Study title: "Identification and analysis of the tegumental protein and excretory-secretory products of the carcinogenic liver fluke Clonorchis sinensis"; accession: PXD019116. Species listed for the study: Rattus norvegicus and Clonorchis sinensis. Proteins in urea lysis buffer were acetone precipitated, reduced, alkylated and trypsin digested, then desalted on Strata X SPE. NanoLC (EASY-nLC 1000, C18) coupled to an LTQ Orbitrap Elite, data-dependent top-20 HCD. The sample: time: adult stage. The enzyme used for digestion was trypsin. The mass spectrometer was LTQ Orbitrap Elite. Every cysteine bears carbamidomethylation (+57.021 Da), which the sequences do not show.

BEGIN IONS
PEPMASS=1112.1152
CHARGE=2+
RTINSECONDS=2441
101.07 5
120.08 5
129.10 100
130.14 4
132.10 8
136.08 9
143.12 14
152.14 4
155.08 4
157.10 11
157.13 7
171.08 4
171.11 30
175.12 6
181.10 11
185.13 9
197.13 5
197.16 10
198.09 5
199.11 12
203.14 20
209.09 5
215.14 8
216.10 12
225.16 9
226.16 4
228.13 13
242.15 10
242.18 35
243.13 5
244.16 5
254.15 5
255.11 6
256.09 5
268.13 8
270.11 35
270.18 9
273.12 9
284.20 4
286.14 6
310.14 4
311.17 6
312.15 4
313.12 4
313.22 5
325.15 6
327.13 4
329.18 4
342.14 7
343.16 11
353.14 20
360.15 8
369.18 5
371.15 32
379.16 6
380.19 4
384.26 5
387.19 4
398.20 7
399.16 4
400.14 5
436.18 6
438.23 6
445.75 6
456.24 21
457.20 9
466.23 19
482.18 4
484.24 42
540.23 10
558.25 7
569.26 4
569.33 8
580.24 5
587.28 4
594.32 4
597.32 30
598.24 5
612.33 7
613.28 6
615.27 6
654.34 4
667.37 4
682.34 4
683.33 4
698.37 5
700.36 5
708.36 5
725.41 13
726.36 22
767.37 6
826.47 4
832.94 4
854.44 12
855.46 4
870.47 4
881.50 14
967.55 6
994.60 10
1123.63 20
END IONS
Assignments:
129.10,a2+
484.24,int PGDTL
242.18,a3+
270.11,int PGD
371.15,int PGDT
597.32,int PGDTLI
203.14,y2+
1123.63,b11+
881.50,b9+
228.13,int GLG
157.10,b2+
343.16,int PTSG
242.15,int GLA
994.60,b10+
185.13,y2-H2O+
457.20,int PTSGN
273.12,int GNT
270.18,b3+
268.13,int PTS-H2O
360.15,int TSGN
132.10,y1+
398.20,int KPGD
558.25,int PTSGNT
286.14,int PTS
255.11,int GNT-H2O
329.18,int TGLG
284.20,int LGL
667.37,b7+
387.19,int GDTL
First choice: GVLKPGDTLIEPTSGNTGLGLAL (prob. 60%)
Observed mass: 2222.216 Da